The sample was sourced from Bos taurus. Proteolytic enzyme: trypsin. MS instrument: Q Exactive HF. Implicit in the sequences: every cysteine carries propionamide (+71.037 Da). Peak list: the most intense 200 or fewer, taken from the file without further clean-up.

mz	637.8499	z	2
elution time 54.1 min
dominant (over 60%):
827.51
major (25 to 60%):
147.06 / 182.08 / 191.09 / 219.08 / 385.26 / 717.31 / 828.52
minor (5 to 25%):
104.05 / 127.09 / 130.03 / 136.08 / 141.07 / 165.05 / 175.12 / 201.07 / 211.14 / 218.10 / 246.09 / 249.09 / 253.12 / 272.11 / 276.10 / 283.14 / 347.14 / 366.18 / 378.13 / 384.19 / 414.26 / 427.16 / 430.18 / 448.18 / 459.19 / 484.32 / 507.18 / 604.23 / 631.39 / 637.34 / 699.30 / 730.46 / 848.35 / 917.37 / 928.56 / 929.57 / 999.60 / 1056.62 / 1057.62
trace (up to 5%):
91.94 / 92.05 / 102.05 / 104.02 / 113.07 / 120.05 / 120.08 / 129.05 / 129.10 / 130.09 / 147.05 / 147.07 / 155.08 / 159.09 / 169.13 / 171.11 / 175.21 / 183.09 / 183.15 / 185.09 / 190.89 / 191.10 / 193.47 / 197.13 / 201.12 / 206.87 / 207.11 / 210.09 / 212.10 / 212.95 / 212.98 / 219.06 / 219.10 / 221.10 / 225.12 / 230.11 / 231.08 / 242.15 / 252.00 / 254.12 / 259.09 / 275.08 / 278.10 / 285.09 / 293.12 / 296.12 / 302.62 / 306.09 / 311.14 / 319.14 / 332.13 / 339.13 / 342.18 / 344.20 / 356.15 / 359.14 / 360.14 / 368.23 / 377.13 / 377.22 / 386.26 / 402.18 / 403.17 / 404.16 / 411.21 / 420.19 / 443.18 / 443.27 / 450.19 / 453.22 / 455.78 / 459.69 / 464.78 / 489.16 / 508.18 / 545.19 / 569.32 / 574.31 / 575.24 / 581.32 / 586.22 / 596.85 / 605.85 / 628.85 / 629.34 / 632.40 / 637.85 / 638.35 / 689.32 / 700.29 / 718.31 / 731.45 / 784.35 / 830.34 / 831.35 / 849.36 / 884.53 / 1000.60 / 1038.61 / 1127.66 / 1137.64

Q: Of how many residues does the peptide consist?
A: The peptide is 12 residues long.

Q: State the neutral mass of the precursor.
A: 1273.685 Da, where the mass equals 2 times (m/z − 1.00728).

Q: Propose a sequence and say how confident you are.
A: M[Oxidation]AGATPVFVPLR (99%)

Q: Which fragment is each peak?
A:
ion	m/z
imm M	104.05
a1	120.05
imm F	120.08
b2-CH4SO	155.08
int. PV-CO	169.13
y1	175.12
int. PL-CO	183.15
a2	191.09
int. PV	197.13
b2-H2O	201.07
int. PL	211.14
b3-CH4SO	212.10
b2	219.08
int. GAT	230.11
b3	276.10
b4-CH4SO	283.14
a4	319.14
int. PVF	344.20
b4	347.14
y3-NH3	368.23
b5-CH4SO	384.19
y3	385.26
y3 iso1	386.26
y7²⁺	414.26
a5	420.19
b5-H2O	430.18
int. PVFV	443.27
b5	448.18
y8-H2O²⁺	455.78
y8²⁺	464.78
y4	484.32
parent-CH4SO²⁺	605.85
parent-H2O²⁺	628.85
parent-NH3²⁺	629.34
y5	631.39
y5 iso1	632.40
parent²⁺	637.85
parent²⁺ iso1	638.35
y6	730.46
y7	827.51
y7 iso1	828.52
y8	928.56
y9	999.60
y9 iso1	1000.60
y10-H2O	1038.61
y10	1056.62
y10 iso1	1057.62
y11	1127.66

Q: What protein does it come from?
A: Kynurenine--oxoglutarate transaminase 3 (KYAT3, Q0P5G4), residues 168 to 179; number of other genes with the same peptide: 1.

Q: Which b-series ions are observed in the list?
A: b2, b3, b4 and b5.

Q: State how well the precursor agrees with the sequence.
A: m/z calculated: 637.8499. Resulting error: 0.0 ppm.